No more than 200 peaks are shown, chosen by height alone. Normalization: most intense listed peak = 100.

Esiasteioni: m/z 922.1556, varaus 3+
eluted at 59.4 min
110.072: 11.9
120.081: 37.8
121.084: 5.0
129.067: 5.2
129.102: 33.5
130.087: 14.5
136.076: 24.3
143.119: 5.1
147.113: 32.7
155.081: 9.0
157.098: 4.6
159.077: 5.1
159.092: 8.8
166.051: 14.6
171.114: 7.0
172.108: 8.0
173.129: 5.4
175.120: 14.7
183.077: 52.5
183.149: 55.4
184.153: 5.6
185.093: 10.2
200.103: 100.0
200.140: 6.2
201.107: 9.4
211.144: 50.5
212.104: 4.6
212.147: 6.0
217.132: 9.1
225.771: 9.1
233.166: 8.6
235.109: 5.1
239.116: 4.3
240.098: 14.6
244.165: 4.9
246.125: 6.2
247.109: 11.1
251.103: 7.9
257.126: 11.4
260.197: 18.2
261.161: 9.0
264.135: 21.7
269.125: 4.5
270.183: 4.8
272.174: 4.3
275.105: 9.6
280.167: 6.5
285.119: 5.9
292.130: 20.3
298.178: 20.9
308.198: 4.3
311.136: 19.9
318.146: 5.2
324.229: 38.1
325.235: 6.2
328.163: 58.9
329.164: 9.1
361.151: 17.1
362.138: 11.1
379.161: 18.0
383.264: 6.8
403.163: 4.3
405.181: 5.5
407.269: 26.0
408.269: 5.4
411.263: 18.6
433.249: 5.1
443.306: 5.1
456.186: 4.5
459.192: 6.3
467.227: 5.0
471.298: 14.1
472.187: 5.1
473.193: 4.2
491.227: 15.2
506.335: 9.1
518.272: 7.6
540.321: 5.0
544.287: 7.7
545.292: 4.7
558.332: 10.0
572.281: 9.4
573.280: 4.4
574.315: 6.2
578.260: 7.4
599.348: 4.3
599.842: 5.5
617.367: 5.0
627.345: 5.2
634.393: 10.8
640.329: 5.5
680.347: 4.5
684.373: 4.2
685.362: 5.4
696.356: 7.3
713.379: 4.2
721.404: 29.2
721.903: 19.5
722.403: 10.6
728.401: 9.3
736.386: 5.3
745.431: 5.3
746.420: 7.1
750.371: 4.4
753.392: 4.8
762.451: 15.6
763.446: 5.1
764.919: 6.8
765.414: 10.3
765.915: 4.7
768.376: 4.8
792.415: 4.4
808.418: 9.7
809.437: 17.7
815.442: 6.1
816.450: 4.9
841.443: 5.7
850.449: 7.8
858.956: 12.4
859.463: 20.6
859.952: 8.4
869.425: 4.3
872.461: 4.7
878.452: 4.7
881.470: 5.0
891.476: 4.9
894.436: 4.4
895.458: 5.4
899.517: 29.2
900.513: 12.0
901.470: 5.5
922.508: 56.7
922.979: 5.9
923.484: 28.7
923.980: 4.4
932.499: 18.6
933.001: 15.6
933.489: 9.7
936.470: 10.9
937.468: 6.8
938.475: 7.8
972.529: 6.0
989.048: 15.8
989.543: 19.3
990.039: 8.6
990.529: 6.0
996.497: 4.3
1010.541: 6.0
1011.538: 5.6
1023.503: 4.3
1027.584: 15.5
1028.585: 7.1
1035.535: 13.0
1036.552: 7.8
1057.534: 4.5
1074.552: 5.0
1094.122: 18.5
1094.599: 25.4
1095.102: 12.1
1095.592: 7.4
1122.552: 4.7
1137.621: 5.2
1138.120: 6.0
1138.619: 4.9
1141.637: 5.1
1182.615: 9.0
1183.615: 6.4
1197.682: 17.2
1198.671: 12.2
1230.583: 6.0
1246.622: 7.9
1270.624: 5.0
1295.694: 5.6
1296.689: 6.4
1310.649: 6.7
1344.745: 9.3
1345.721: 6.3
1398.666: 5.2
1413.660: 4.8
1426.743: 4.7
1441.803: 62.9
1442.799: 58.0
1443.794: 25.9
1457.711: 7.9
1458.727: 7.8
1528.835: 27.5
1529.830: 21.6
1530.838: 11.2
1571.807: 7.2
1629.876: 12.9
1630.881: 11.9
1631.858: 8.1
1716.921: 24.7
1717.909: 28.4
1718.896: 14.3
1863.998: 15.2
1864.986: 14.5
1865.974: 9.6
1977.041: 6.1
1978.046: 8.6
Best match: AQQYSPILFSTSPFGLQHQQVFLK
Confidence in the match: firm
Modified residues: none
Error: +2.4 ppm
Precursor neutral mass: 2763.445 Da
Order taken from the database: A1-Q2, P6-I7, G15-L16
Fragment assignments: immonium H at 110.072; immonium F at 120.081; immonium F 13C at 121.084; y1-H2O at 129.102; y1-NH3 at 130.087; immonium Y at 136.076; internal GL-CO at 143.119; y1 at 147.113; internal SP-CO at 157.098; internal GL at 171.114; a2 at 172.108; b2-NH3 at 183.077; internal PI-CO at 183.149; internal PI-CO 13C at 184.153; internal SP at 185.093; b2 at 200.103; b2 13C at 201.107; internal PI at 211.144; internal PI 13C at 212.147; internal LF-CO at 233.166; internal FS at 235.109; internal YS at 251.103; internal QQ at 257.126; y2 at 260.197; internal LF at 261.161; internal QY-CO at 264.135; internal SPI-H2O at 280.167; internal QY at 292.130; internal SPI at 298.178; b3-NH3 at 311.136; internal PIL at 324.229; internal PIL 13C at 325.235; b3 at 328.163; b3 13C at 329.164; internal QYS-H2O at 361.151; internal QYS at 379.161; y3 at 407.269; y3 13C at 408.269; internal SPIL at 411.263; internal PILF at 471.298; b4 at 491.227; y4 at 506.335; internal PILFS at 558.332; b5 at 578.260; y10++ at 599.348; y5-NH3 at 617.367; y5 at 634.393; y12++ at 721.404; y12++ 13C at 721.903; y12++ 13C2 at 722.403; y6-NH3 at 745.431; y6 at 762.451; y13++ at 764.919; y13++ 13C at 765.414; y13++ 13C2 at 765.915; y14++ at 815.442; y15-NH3++ at 850.449; y15++ at 858.956; y15++ 13C at 859.463; y7 at 899.517; y7 13C at 900.513; b8 at 901.470; y16++ at 932.499; y16++ 13C at 933.001; y17++ at 989.048; y17++ 13C at 989.543; y17++ 13C2 at 990.039; y8-NH3 at 1010.541; y8-NH3 13C at 1011.538; y8 at 1027.584; y8 13C at 1028.585; b19-NH3++ at 1057.534; y19++ at 1094.122; y20++ at 1137.621; y20++ 13C at 1138.120; y20++ 13C2 at 1138.619; y10 at 1197.682; y11 at 1344.745; y12 at 1441.803; y12 13C at 1442.799; y12 13C2 at 1443.794; y13 at 1528.835; y13 13C at 1529.830; y13 13C2 at 1530.838; y14 at 1629.876; y14 13C at 1630.881; y15 at 1716.921; y15 13C at 1717.909; y16 at 1863.998; y16 13C at 1864.986; y16 13C2 at 1865.974; y17 at 1977.041; y17 13C at 1978.046

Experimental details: Digestion protease: trypsin. Peptides were fragmented with HCD.